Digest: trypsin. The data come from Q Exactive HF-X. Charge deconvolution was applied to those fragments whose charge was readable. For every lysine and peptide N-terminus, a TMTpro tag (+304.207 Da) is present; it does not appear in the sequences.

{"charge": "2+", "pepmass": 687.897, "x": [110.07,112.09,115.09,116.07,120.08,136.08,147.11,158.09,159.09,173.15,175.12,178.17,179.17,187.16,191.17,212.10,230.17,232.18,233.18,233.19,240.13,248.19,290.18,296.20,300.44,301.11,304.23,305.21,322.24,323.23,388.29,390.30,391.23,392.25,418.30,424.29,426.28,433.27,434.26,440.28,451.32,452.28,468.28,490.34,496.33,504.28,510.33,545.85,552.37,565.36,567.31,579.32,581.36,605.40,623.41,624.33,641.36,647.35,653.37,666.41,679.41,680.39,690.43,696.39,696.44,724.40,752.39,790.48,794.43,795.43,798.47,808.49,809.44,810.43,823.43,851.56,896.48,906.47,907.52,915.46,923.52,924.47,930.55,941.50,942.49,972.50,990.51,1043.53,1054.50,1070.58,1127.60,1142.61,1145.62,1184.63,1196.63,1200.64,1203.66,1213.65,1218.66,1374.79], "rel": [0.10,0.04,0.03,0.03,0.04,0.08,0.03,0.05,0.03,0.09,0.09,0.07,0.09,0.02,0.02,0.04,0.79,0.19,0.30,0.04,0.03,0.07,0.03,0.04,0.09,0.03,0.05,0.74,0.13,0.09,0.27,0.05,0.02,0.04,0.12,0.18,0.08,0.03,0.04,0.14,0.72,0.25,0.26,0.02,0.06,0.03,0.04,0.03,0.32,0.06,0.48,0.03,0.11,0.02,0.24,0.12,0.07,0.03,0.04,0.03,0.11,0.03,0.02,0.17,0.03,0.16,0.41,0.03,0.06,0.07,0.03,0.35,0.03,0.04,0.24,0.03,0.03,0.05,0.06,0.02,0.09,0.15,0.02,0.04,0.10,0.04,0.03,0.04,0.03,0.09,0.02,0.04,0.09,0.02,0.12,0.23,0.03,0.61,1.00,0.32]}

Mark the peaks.
y(1) = 451.32, y(2) = 552.37, y(3) = 623.41, y(5) = 808.49, y(6) = 923.52, b(1) = 452.28, b(2) = 567.31, b(3) = 624.33, b(4) = 752.39, b(5) = 823.43, b(6) = 924.47, y(3)-H2O = 605.40, y(5)-H2O = 790.48, b(6)-H2O = 906.47, a(1) = 424.29, a(4) = 724.40, a(5) = 795.43, a(6) = 896.48, precursor = 1374.79, internal-N[Deamidated]GQ = 301.11, immonium F = 120.08, cleaved tag = 305.21

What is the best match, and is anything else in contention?
1) FN[Deamidated]GQATK (secure, 99%)